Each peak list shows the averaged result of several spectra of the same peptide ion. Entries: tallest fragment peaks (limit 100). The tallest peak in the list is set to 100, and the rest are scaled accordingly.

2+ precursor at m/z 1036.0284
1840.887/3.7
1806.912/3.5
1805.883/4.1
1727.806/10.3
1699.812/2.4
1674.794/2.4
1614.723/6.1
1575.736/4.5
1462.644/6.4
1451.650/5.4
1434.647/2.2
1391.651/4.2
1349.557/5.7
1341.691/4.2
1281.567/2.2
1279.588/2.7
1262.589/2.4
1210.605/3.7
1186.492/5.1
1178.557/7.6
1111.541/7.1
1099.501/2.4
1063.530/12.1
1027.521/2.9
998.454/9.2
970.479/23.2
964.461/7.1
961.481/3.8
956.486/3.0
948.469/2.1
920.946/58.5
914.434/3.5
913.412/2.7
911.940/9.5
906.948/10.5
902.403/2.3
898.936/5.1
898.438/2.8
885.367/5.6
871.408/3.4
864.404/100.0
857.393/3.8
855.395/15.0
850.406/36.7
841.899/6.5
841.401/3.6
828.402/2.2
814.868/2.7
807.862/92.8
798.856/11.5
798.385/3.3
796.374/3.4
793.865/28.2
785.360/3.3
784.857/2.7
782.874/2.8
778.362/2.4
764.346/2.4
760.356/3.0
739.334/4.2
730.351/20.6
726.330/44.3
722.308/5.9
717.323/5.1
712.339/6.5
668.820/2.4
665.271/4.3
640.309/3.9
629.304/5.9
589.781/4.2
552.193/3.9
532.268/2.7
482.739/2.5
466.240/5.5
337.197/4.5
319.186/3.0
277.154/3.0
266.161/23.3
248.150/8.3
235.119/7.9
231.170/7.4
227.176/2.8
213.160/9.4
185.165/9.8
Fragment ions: 231.170 is y(2)+ +VL, 1341.691 is y(12)+, 1805.883 is y(16)+, 266.161 is b(2)+ +HK, 337.197 is b(3)+ +A, 466.240 is b(4)+ +E, 629.304 is b(5)+ +Y, 730.351 is b(6)+ +T, 964.461 is b(8)+ +PH, 1063.530 is b(9)+ +V, 532.268 is b(9)++, 1178.557 is b(10)+ +D, 589.781 is b(10)++, 640.309 is b(11)++ +T, 668.820 is b(12)++ +G, 1451.650 is b(13)+ +D, 726.330 is b(13)++, 1614.723 is b(14)+ +Y, 807.862 is b(14)++, 1727.806 is b(15)+ +I, 864.404 is b(15)++, 1840.887 is b(16)+ +I, 920.946 is b(16)++, 970.479 is b(17)++ +V, 213.160 is y(2)-H2O+, 248.150 is b(2)-H2O+, 319.186 is b(3)-H2O+, 712.339 is b(6)-H2O+, 1262.589 is b(11)-NH3+, 717.323 is b(13)-H2O++, 798.856 is b(14)-H2O++, 855.395 is b(15)-H2O++, 911.940 is b(16)-H2O++, 961.481 is b(17)-H2O++, 1699.812 is a(15)+, 1027.521 is prec-NH3++, 227.176 is internal II, 235.119 is internal PH, 277.154 is internal YI, 1806.912 is y(16)+ isotope
Match: HKAEYTPHVDTGDYIIVL 99%
Formula: C95H143N23O29 | Calculated mass: 2070.0422 Da | Matched intensity: 70% | Bonds covered: 15 of 17 | Protein's organism: Escherichia coli | Order taken from the database: H1-K2, P7-H8

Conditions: The analysed material came from Escherichia coli. Fragmentation by HCD.